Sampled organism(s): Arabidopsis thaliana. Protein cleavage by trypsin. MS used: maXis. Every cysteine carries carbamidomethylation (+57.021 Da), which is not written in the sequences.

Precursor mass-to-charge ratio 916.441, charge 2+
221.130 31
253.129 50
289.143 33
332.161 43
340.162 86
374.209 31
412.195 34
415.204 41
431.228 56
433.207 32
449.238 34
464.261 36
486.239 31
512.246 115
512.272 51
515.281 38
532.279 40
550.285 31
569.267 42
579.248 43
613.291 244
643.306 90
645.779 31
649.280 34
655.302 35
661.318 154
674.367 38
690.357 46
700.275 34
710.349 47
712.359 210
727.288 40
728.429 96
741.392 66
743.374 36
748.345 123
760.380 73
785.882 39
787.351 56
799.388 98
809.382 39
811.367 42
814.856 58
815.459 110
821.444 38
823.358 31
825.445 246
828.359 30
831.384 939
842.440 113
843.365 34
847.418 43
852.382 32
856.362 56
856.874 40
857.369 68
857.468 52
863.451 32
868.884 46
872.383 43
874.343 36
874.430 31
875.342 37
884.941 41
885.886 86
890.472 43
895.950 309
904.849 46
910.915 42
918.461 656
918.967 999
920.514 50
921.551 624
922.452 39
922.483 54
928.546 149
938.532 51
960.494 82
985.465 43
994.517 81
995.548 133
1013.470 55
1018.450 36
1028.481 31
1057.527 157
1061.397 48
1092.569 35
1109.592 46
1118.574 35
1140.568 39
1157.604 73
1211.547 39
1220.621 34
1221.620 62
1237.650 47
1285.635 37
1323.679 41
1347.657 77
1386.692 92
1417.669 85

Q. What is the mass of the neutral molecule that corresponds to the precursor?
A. 1830.867 Da, the result of (m/z minus 1.00728) times 2.

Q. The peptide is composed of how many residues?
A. 17 residues.

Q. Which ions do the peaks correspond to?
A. 433.21 = y3 +EER, 649.28 = y5 +ES, 748.35 = y6 +V, 847.42 = y7 +V, 960.49 = y8 +I, 1417.67 = y13, 831.38 = y15^2 +PM(ox), 415.20 = b4, 486.24 = b5 +A, 872.38 = b9, 985.47 = b10 +I, 799.39 = y15-CH4SO^2

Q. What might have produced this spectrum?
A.
#1 GLPM(ox)AGDDVIVVESEER 0.99

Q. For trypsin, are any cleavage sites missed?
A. The peptide contains none.

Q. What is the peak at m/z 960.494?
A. m/z 960.494 is labelled y8, which refers to the last 8 residues (IVVESEER), charge 1+.